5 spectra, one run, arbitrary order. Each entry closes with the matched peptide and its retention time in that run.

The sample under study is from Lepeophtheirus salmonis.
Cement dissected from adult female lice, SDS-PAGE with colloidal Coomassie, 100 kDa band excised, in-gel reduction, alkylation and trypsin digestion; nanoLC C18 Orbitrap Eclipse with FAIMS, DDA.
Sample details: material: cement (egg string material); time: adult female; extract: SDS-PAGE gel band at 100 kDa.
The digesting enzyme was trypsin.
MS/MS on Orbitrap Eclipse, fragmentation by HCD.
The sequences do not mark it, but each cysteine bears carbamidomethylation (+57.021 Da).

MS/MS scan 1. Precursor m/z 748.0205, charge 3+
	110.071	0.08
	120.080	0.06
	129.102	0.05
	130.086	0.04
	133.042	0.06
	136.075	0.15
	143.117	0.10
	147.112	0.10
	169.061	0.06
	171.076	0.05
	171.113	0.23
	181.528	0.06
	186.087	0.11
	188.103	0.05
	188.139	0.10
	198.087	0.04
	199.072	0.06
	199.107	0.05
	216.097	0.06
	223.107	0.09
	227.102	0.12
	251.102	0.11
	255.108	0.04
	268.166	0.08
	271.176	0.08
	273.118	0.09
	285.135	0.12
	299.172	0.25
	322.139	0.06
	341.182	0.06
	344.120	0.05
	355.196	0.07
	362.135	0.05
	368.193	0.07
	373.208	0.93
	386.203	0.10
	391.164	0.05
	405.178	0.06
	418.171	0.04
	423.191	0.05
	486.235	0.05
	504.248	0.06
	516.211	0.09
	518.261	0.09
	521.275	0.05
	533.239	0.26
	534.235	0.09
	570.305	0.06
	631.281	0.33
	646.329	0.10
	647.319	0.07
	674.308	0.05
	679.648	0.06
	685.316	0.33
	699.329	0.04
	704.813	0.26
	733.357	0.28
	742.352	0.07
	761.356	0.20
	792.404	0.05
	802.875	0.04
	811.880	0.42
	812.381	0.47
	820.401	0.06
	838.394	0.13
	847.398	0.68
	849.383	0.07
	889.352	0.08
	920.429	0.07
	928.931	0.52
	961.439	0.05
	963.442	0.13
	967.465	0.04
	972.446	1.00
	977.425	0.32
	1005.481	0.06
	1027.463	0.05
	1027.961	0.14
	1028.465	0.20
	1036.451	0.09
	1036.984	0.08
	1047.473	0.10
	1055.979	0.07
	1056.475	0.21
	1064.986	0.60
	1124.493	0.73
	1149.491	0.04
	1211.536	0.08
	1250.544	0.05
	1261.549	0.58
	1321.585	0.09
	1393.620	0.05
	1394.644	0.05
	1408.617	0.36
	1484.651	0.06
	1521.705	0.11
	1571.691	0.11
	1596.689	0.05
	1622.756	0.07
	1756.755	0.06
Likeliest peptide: LGQSYATLFHFEDSLCPEK
Confidence: 99%
Labelled peaks:
110.071  immonium H
120.080  immonium F
129.102  y1-H2O
130.086  y1-NH3
133.042  immonium C(cam)
136.075  immonium Y
143.117  a2
147.112  y1
171.113  b2
186.087  internal GQ
188.103  internal QS-CO
198.087  internal QS-H2O
199.107  internal PE-CO
216.097  internal QS
223.107  internal SY-CO
227.102  internal PE
251.102  internal SY
255.108  internal GQS-H2O
271.176  a3
273.118  internal GQS
285.135  internal FH
299.172  b3
322.139  internal SYA
355.196  y3-H2O
368.193  b4-H2O
373.208  y3
386.203  b4
423.191  internal SYAT
516.211  y4-NH3
533.239  y4
631.281  y10(2+)
646.329  y5
704.813  y11(2+)
733.357  y6
742.352  p-NH3(3+)
761.356  y12(2+)
802.875  y13-H2O(2+)
811.880  y13(2+)
812.381  y13(2+) isotope
838.394  y14-H2O(2+)
847.398  y14(2+)
928.931  y15(2+)
963.442  y16-H2O(2+)
972.446  y16(2+)
977.425  y8
1027.463  y17-H2O(2+)
1027.961  y17-NH3(2+)
1028.465  y17-NH3(2+) isotope
1055.979  y18-H2O(2+)
1056.475  y18-NH3(2+)
1064.986  y18(2+)
1124.493  y9
1261.549  y10
1408.617  y11
1521.705  y12
1622.756  y13
RT: 77.6 min

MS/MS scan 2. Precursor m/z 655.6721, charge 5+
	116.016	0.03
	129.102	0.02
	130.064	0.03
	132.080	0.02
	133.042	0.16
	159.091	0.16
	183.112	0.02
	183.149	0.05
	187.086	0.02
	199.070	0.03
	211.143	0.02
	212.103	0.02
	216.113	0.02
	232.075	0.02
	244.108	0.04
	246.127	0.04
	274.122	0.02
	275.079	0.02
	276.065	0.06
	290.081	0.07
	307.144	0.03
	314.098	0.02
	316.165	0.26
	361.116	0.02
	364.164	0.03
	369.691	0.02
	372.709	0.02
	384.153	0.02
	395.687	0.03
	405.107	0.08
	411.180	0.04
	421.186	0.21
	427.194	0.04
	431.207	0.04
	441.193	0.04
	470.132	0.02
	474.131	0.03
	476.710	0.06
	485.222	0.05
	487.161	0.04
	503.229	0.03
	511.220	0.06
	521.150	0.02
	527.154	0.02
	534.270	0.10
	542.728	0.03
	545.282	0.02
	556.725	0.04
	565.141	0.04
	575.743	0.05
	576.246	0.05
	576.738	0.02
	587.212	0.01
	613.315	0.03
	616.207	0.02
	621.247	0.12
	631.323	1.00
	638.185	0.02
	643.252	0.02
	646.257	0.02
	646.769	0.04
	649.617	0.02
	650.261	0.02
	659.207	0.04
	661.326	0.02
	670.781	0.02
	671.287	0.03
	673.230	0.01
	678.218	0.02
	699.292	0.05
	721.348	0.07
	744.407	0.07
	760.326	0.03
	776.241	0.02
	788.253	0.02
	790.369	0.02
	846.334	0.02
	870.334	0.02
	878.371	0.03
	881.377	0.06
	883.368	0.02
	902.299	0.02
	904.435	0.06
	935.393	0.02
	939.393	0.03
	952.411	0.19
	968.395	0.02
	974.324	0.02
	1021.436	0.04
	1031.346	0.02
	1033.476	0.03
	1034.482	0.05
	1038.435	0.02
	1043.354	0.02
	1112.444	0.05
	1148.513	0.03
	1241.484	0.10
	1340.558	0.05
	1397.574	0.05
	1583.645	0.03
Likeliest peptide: CIHPNVCACEVGWDGPNCDECIPLGGCK
Confidence: 99%
Labelled peaks:
129.102  y1-H2O
133.042  a1
159.091  immonium W
183.149  internal IP-CO
211.143  internal IP
212.103  internal PN
216.113  internal GW-CO
232.075  internal CA
244.108  internal GW
246.127  a2
274.122  b2
275.079  internal NC
276.065  internal CD
290.081  internal CE
307.144  y2
316.165  y6(2+)
361.116  internal ACE
364.164  y3
372.709  y7(2+)
384.153  internal DGPN
405.107  internal CDE
411.180  b3
421.186  y4
441.193  b7(2+)
476.710  b8(2+)
487.161  internal PNCD
521.150  internal CACE
534.270  y5
556.725  b9(2+)
565.141  internal CDEC
616.207  internal PNCDE
621.247  b10(2+)
631.323  y6
646.257  y11-NH3(2+)
670.781  b11(2+)
671.287  b11(2+) isotope
699.292  b12(2+)
721.348  b6
744.407  y7
760.326  y13(2+)
881.377  b7
904.435  y8
935.393  b8-NH3
939.393  y16(2+)
952.411  b8
1033.476  y9
1112.444  b9
1148.513  y10
1241.484  b10
1340.558  b11
1397.574  b12
1583.645  b13
RT: 62.6 min

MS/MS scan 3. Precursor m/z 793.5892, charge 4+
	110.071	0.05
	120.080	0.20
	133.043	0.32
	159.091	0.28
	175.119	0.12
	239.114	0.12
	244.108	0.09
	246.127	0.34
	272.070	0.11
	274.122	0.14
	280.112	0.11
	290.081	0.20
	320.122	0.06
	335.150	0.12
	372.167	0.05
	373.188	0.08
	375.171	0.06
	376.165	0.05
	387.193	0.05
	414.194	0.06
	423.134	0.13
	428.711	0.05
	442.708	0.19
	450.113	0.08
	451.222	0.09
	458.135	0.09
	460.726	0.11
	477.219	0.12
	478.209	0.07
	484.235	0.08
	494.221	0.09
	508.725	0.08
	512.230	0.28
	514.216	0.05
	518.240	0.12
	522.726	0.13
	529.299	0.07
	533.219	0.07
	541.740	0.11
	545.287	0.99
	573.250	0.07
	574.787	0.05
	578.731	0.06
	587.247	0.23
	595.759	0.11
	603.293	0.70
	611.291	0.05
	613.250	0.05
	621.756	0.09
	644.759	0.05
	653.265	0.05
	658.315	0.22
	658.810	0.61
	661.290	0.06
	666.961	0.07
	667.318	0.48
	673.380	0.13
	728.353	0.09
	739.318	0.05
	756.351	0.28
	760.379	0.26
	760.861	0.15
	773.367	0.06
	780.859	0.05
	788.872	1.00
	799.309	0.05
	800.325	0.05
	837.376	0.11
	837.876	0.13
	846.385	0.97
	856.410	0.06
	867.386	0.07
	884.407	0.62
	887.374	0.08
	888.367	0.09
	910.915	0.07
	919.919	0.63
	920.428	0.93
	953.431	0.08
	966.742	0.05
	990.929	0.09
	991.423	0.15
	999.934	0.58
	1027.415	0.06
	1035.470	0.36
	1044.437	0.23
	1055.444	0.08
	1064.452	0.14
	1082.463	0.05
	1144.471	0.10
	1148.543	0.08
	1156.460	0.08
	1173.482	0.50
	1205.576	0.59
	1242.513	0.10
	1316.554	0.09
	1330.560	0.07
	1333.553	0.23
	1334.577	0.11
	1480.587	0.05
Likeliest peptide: CLTHPFQCECFDGWQGLDCSKPICR
Confidence: 99%
Labelled peaks:
110.071  immonium H
120.080  immonium F
133.043  a1
159.091  immonium W
175.119  y1
239.114  internal TH
244.108  internal GW
246.127  a2
272.070  internal CE-H2O
274.122  b2
290.081  internal CE
320.122  internal FDG
335.150  y2
372.167  internal GWQ
373.188  internal PFQ
375.171  b3
376.165  internal CSK
423.134  internal CFD
442.708  b7(2+)
450.113  internal CEC
460.726  y7(2+)
484.235  a4
494.221  b4-H2O
512.230  b4
514.216  b8-NH3(2+)
518.240  y8(2+)
522.726  b8(2+)
533.219  internal PFQC
545.287  y4
574.787  y9(2+)
578.731  b9-NH3(2+)
587.247  b9(2+)
603.293  y10(2+)
658.315  y11-H2O(2+)
658.810  y11-NH3(2+)
666.961  y16(3+)
667.318  y11(2+)
673.380  y5
728.353  a6
756.351  b6
788.872  y13(2+)
837.376  y14-H2O(2+)
837.876  y14-NH3(2+)
846.385  y14(2+)
856.410  a7
867.386  b7-NH3
884.407  b7
887.374  y21(3+)
910.915  y15-H2O(2+)
919.919  y15(2+)
920.428  y15(2+) isotope
966.742  y23(3+)
990.929  y16-H2O(2+)
991.423  y16-NH3(2+)
999.934  y16(2+)
1027.415  b8-NH3
1035.470  y8
1044.437  b8
1055.444  y17-H2O(2+)
1064.452  y17(2+)
1144.471  y18(2+)
1148.543  y9
1156.460  b9-NH3
1173.482  b9
1205.576  y10
1330.560  y21(2+)
1480.587  b11
RT: 61.6 min

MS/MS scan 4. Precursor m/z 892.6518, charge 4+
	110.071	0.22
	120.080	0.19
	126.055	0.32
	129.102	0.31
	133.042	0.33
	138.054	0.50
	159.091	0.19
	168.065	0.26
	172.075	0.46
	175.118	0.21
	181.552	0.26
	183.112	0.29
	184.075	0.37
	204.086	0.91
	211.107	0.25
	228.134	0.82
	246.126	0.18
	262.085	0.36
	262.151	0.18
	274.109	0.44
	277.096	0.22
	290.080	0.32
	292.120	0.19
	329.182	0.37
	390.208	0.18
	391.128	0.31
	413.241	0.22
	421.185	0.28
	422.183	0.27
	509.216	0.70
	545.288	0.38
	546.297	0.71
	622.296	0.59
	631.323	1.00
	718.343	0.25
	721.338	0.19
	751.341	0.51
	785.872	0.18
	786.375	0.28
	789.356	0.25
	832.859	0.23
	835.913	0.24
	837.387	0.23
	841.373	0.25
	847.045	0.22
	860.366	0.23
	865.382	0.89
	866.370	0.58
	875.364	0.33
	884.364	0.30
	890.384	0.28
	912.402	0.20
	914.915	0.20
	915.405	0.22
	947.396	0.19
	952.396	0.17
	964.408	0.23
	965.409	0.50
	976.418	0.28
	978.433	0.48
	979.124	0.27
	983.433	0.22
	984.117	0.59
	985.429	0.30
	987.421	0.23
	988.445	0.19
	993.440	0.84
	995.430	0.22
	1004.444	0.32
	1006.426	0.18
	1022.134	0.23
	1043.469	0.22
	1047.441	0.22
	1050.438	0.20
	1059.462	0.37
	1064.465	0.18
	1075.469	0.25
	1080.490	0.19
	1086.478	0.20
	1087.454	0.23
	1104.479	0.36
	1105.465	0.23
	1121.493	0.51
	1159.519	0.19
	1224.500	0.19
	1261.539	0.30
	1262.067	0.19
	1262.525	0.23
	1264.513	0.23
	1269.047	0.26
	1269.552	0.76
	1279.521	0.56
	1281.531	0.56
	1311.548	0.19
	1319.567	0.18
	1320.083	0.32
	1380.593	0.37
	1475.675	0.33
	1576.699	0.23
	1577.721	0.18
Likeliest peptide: LNTCEPTLTPEGHPFHCPVVCQQNELSCSR
Confidence: 99%
Labelled peaks:
110.071  immonium H
120.080  immonium F
133.042  immonium C(cam)
175.118  y1
211.107  b2-NH3
228.134  b2
262.151  y2
329.182  b3
391.128  internal TCE
413.241  internal PTLT
421.185  internal PEGH
422.183  y3
509.216  y4
622.296  y5
751.341  y6
860.366  y14-NH3(2+)
865.382  y7
912.402  b8-NH3
976.418  y8-NH3
984.117  y25(3+)
987.421  b17-H2O(2+)
993.440  y8
1059.462  y17(2+)
1080.490  y27(3+)
1104.479  y9-NH3
1121.493  y9
1264.513  y10-NH3
1269.552  y21(2+)
1281.531  y10
1311.548  y22-NH3(2+)
1320.083  y22(2+)
1380.593  y11
1475.675  y25(2+)
1576.699  y13
RT: 49.7 min

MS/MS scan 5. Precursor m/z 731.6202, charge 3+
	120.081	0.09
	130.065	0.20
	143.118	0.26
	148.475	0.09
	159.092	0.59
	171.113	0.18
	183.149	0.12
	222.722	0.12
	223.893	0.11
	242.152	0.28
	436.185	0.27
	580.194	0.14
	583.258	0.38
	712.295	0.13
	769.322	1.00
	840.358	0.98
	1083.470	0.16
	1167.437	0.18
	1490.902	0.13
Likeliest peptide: GIAFGCDCNDGWAGEFCEK
Confidence: 99%
Labelled peaks:
120.081  immonium F
143.118  a2
159.092  immonium W
171.113  b2
242.152  b3
436.185  y3
583.258  y4
712.295  y5
769.322  y6
840.358  y7
1083.470  y9
1167.437  b11
RT: 76.4 min